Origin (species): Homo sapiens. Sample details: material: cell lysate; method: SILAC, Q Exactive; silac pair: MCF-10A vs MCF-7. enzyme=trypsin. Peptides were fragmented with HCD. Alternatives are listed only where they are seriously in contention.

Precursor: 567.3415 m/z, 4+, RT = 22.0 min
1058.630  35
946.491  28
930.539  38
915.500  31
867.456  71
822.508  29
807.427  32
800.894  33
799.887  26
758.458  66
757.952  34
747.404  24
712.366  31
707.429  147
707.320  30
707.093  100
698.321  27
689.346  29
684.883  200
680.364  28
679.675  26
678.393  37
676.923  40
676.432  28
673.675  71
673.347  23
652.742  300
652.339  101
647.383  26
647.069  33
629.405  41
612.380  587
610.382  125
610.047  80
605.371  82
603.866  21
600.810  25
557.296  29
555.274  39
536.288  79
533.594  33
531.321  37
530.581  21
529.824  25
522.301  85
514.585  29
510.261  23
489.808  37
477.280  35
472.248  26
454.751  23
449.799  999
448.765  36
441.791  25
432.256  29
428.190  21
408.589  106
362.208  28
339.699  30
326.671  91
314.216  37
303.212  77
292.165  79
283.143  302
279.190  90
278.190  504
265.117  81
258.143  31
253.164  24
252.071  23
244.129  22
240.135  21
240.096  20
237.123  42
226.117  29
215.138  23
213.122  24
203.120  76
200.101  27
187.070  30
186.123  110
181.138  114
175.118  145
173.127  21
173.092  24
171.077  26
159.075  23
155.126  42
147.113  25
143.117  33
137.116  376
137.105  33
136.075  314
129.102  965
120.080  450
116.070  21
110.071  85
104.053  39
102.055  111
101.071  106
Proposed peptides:
1. FYKGKKYKPLDLRPKKTR: firm, 99%
Modified residues: none | Error: -4.6 ppm | Backbone bonds with an ion: 9 of 17 | Organism: Homo sapiens | Stretches of unproven order: G4-K6, P9-D11, L12-R13, P14-T17
Marked peaks: Imm-F 120.08; Imm-Y 136.08; y1 175.12; int KG 186.12; a2 283.14; int YK 292.17; int KGK 314.22; y10+++ 408.59; y7++ 449.80; int YKGK 477.28; y16++++ 489.81; b8++ 522.30; y10-NH3++ 603.87; y15+++ 610.05; y15+++ isotope 610.38; y10++ 612.38; y5 629.41; y16+++ 652.74; y11++ 676.43; b11++ 684.88; y17+++ 707.09; y17+++ isotope 707.43; y12++ 757.95; b7 915.50